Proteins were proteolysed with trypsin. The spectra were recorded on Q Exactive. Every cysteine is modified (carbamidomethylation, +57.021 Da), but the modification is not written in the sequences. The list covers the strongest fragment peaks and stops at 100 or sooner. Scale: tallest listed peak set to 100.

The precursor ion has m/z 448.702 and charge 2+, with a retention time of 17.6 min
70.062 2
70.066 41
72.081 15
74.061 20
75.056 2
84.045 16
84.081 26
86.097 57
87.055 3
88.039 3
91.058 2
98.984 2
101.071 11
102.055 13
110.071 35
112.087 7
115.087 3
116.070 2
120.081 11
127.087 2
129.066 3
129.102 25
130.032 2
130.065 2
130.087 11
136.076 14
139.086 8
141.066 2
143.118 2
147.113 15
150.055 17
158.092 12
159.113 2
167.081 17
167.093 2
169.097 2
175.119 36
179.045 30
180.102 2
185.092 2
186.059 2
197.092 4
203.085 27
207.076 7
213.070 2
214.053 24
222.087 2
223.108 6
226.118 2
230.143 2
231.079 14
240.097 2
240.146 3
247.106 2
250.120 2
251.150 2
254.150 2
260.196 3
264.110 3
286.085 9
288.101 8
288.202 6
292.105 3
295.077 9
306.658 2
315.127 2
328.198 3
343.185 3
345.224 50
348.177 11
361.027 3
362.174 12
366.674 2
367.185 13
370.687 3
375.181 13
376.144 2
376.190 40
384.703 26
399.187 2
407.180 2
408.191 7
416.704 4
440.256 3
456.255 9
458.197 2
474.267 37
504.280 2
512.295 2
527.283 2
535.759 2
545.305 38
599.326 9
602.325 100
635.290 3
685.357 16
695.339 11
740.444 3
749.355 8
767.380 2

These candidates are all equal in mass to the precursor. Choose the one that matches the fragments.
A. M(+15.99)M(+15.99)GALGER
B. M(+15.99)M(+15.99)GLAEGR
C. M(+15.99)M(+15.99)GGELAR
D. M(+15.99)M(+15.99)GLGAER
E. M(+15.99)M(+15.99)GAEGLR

Result: E, M(+15.99)M(+15.99)GAEGLR. The matched b and y ions number 7 for A, 6 for B, 6 for C, 6 for D and 9 for E.

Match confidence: 99%
Explained peaks:
  175.119 y1
  288.202 y2
  345.224 y3
  474.267 y4
  545.305 y5
  602.325 y6
  749.355 y7
  375.181 y7²⁺
  295.077 b2
  158.092 y1-NH3
  328.198 y3-NH3
  456.255 y4-H2O
  685.357 y7-CH4SO
  343.185 y7-CH4SO²⁺
  366.674 y7-NH3²⁺
  231.079 b2-CH4SO
  288.101 b3-CH4SO
  416.704 p-CH4SO²⁺
  315.127 internal GAEG
  84.045 imm. E-H2O
  86.097 imm. L/I
  102.055 imm. E
  112.087 imm. R-NH3